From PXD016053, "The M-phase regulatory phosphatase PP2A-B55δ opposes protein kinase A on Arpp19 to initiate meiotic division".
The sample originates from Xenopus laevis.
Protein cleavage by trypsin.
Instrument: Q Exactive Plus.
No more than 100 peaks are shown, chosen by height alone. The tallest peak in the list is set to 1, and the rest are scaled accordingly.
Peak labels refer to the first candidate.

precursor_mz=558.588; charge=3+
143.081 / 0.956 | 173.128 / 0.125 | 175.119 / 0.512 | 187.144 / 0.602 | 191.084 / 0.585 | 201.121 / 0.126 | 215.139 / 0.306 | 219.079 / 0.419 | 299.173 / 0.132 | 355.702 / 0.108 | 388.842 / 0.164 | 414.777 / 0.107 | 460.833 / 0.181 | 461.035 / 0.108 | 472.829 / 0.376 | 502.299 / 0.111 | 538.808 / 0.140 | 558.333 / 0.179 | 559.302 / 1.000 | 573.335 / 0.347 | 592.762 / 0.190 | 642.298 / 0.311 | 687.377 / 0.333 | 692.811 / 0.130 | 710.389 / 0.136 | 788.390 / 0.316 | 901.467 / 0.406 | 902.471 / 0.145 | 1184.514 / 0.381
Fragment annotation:
175.119  y1
502.299  y4
573.335  y5
710.389  y6
355.702  y6++
1184.514  y10
592.762  y10++
642.298  y11++
219.079  b2
692.811  b13++
191.084  a2
173.128  TV-CO internal
201.121  TV internal
Putative IDs:
1. SMATVDDDEHAVLDR 0.99
Elemental formula: C67H108N20O28S | Calculated mass: 1672.7363 Da | Explained intensity: 39% | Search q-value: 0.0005 | Measured neutral mass: 1672.742 Da